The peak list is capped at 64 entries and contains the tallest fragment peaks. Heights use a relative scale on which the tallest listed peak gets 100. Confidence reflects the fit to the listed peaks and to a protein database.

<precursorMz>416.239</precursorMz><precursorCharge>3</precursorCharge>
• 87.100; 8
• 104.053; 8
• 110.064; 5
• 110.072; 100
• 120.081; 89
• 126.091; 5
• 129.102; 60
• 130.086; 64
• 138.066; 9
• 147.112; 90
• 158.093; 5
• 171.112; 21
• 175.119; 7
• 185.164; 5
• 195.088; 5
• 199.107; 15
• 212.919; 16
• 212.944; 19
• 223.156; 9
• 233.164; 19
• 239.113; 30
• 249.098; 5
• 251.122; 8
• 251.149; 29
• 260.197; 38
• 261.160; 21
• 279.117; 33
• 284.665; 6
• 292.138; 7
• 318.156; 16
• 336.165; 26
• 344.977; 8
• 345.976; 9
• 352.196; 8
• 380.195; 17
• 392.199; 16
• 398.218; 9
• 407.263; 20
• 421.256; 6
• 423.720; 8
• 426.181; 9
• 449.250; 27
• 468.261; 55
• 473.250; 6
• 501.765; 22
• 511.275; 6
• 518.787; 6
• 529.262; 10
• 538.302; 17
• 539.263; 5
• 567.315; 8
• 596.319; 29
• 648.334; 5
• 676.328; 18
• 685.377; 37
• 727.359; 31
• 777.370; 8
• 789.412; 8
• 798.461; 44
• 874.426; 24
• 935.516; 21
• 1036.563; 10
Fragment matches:
imm. M: 104.053
imm. H: 110.072
imm. F: 120.081
y1-H2O: 129.102
y1-NH3: 130.086
y1: 147.112
internal-PT-CO: 171.112
internal-PT: 199.107
internal-HL-CO: 223.156
internal-LF-CO: 233.164
internal-TH: 239.113
internal-FM-CO: 251.122
internal-HL: 251.149
y2: 260.197
internal-LF: 261.160
internal-FM: 279.117
internal-PTH-H2O: 318.156
internal-PTH: 336.165
internal-THL: 352.196
internal-LFM: 392.199
internal-HLF: 398.218
y3: 407.263
a4: 421.256
internal-FMF: 426.181
b4: 449.250
y7²⁺: 468.261
y8²⁺: 518.787
internal-HLFM: 529.262
y4: 538.302
y9²⁺: 567.315
internal-PTHLF: 596.319
y5: 685.377
internal-PTHLFM: 727.359
y6: 798.461
y7: 935.516
y8: 1036.563
Sequences that fit: {"IPTHLFMFIK": "99%"}
Modified residues: none
Formula: C62H95N13O12S
Explained intensity: 81%
Backbone bonds with an ion: 9 of 9
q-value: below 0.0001
Precursor neutral mass: 1245.695 Da
Residues whose order the peaks leave open: none

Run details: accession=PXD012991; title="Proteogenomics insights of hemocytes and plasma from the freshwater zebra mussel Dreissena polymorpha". The analysed material came from Dreissena polymorpha. Enzyme used for proteolysis: trypsin. The instrument was Q Exactive.